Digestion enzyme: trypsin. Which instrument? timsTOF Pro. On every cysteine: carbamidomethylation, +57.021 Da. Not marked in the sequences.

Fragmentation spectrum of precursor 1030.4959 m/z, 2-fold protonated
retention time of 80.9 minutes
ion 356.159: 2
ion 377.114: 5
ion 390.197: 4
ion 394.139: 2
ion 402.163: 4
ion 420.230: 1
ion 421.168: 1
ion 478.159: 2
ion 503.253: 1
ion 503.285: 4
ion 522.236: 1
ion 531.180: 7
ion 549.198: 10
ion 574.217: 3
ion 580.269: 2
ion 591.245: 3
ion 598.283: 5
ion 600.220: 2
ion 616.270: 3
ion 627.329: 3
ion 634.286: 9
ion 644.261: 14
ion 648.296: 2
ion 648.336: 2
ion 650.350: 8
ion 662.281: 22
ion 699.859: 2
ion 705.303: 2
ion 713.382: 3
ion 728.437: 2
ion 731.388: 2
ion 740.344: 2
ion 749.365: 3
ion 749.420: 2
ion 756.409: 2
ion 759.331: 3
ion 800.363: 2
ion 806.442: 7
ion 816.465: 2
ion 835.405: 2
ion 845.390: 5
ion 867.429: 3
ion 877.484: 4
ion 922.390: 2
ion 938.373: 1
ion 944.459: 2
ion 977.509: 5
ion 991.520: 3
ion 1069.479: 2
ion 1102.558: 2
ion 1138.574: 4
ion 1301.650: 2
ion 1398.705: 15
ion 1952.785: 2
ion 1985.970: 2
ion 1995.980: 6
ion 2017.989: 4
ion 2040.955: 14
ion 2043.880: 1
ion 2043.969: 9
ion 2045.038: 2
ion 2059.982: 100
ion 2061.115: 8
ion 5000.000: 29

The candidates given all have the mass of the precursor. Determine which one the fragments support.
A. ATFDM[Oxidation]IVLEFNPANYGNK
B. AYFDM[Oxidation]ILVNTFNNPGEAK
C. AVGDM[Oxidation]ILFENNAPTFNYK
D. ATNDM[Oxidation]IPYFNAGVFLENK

(D)

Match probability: 99%
Peak annotations: 377.11: internal NDM[Oxidation], 390.20: y3, 402.16: b4, 478.16: internal TNDM[Oxidation], 503.29: y4, 522.24: internal PYFN, 531.18: b5-H2O, 549.20: b5, 598.28: b6-CH4SO, 634.29: a6, 644.26: b6-H2O, 650.35: y5, 662.28: b6, 699.86: y12²⁺, 749.42: y6, 756.41: y13²⁺, 759.33: b7, 806.44: y7, 877.48: y8, 922.39: b8, 944.46: y16²⁺, 991.52: y9, 1069.48: b9, 1138.57: y10, 1301.65: y11, 1398.71: y12, 2059.98: parent